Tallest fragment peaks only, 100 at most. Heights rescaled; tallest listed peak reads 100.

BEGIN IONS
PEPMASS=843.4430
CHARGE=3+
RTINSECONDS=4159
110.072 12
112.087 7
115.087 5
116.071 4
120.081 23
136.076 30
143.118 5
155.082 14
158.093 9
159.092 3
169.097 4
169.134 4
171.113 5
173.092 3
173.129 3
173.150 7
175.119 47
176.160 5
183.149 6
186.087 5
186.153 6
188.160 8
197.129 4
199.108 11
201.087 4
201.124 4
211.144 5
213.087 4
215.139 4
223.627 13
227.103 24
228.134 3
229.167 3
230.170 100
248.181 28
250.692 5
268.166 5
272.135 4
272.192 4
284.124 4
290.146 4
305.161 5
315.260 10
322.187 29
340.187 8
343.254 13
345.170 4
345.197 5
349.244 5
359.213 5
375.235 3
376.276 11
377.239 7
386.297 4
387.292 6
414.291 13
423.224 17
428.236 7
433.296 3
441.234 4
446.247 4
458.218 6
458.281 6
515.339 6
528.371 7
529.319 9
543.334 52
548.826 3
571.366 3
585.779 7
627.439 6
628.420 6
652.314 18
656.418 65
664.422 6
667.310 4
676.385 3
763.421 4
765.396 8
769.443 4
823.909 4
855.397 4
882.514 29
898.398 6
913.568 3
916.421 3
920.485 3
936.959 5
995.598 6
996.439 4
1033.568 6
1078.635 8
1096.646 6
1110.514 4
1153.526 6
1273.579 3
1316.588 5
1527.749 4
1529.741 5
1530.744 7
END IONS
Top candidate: [TMT6plex]-LAEIPELTVYGPTPEQDRDR
Confidence: 99%
Mods: a TMT 6/10/11-plex tag on the N-terminus | Precursor error: -2.0 ppm | Share of listed intensity explained: 53% | Source protein: cysteine desulfurase (Synpcc7942_1738, Q31MF1) | Location: 321-340 | Measured neutral mass: 2527.307 Da
Fragment assignments: 112.087 is imm. R-NH3, 136.076 is imm. Y, 158.093 is y(1)-NH3, 175.119 is y(1), 223.627 is y(3)^2+, 230.170 is cleaved tag, 272.135 is y(2)-H2O, 290.146 is y(2), 315.260 is a(1), 340.187 is int(EIP), 343.254 is b(1), 345.170 is y(5)^2+, 386.297 is a(2), 414.291 is b(2), 428.236 is y(3)-H2O, 441.234 is int(PELT), 446.247 is y(3), 458.218 is y(7)^2+, 515.339 is a(3), 543.334 is b(3), 585.779 is y(10)^2+, 628.420 is a(4), 656.418 is b(4), 667.310 is y(11)^2+, 823.909 is y(14)^2+, 882.514 is b(6), 898.398 is y(7)-NH3, 936.959 is y(16)^2+, 995.598 is b(7), 1078.635 is b(8)-H2O, 1096.646 is b(8), 1153.526 is y(10)-NH3, 1316.588 is y(11)-NH3

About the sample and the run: Sample from Synechococcus elongatus PCC 7942 = FACHB-805. Digestion of the proteins employed trypsin. Acquisition was done on Q Exactive HF.